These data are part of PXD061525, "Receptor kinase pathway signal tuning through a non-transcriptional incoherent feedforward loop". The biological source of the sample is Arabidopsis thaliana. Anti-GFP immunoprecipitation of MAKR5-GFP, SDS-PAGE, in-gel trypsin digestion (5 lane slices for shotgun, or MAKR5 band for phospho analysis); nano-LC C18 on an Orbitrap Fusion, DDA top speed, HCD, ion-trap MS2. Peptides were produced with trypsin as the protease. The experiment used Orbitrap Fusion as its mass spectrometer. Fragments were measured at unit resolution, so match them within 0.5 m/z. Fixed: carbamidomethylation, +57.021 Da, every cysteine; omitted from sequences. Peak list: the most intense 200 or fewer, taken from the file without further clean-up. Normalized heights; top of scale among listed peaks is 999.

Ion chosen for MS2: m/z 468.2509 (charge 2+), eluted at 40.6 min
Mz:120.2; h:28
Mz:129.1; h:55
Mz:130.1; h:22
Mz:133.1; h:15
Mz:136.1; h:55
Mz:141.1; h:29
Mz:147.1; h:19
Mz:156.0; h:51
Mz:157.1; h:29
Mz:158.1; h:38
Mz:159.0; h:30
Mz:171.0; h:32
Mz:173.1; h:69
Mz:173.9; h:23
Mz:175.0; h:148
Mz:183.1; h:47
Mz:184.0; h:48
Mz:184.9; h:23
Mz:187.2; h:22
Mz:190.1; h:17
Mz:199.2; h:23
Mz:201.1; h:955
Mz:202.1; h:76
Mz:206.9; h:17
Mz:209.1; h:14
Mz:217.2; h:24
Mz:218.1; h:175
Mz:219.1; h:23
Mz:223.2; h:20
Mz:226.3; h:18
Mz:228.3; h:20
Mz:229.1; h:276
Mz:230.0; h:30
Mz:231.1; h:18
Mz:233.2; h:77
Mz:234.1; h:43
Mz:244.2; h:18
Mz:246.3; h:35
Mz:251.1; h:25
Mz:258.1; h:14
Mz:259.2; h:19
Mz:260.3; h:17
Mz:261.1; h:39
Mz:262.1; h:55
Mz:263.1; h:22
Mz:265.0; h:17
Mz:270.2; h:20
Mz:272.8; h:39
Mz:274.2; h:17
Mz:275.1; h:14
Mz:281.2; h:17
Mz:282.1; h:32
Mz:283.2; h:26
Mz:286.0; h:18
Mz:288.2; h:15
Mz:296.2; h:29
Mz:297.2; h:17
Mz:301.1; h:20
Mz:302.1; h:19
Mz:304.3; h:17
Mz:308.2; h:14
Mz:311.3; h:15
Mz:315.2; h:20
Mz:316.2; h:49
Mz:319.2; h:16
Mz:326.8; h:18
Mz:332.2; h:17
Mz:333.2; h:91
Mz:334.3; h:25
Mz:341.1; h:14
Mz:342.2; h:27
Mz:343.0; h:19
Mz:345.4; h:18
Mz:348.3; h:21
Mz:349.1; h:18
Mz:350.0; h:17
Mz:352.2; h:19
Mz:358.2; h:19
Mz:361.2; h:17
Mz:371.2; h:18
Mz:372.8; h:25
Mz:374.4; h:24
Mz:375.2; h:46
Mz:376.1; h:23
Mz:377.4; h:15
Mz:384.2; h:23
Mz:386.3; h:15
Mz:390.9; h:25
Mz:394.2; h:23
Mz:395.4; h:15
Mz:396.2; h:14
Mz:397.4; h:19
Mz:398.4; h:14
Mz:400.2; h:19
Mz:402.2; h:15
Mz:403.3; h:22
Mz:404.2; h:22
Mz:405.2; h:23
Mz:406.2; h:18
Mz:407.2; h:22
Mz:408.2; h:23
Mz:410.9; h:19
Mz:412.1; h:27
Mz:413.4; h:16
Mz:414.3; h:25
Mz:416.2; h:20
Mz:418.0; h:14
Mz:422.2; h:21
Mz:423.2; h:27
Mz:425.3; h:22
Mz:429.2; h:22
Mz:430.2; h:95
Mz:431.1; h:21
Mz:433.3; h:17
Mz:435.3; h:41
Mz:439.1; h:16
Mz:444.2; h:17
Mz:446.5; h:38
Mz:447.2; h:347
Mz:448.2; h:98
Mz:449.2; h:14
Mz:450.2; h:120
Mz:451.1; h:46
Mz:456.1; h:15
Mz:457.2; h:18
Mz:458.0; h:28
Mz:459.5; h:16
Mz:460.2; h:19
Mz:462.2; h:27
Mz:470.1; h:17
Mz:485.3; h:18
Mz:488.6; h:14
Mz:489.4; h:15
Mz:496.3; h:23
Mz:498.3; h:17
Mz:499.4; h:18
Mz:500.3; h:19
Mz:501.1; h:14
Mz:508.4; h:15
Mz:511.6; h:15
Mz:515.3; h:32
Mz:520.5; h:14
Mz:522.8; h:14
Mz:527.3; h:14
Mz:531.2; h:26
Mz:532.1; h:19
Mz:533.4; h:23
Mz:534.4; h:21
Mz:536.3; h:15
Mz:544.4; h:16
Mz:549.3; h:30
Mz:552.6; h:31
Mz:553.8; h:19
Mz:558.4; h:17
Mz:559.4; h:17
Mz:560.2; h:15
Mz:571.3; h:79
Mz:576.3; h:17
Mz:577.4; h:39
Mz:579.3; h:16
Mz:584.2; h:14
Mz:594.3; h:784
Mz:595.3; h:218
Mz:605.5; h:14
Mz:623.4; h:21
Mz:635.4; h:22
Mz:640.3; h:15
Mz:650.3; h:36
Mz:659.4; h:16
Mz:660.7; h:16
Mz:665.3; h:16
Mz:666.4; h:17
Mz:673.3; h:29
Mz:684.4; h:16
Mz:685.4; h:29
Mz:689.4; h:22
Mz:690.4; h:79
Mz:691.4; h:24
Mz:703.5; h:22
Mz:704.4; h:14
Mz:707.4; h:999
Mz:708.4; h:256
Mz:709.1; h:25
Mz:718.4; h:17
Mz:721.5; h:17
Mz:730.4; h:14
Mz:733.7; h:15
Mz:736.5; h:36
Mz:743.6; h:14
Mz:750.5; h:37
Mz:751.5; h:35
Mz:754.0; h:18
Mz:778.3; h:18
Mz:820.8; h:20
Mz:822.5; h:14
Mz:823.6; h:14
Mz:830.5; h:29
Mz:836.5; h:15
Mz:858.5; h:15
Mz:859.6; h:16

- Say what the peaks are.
  - 175.0: y1 +R
- 333.2: y3 +SA
- 447.2: y4 +N
- 594.3: y5 +F
- 707.4: y6 +L
- 229.1: b2 +DI
- 342.2: b3 +L
- 158.1: y1-NH3
- 315.2: y3-H2O
- 316.2: y3-NH3
- 429.2: y4-H2O
- 430.2: y4-NH3
- 689.4: y6-H2O
- 673.3: b6-NH3
- 201.1: a2
- 431.1: y4-NH3 isotope
- 448.2: y4 isotope
- 595.3: y5 isotope
- 708.4: y6 isotope

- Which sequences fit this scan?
  DILFNSAR
Est. probability: 0.99

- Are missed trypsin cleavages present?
  Count: 0.

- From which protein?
  COP9 signalosome complex subunit 5a (CSN5A, Q8LAZ7), residues 332 to 339.

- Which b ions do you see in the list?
  b2 and b3.

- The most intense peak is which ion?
  That's y6 at m/z 707.4, in other words the last 6 residues (LFNSAR), charge 1+.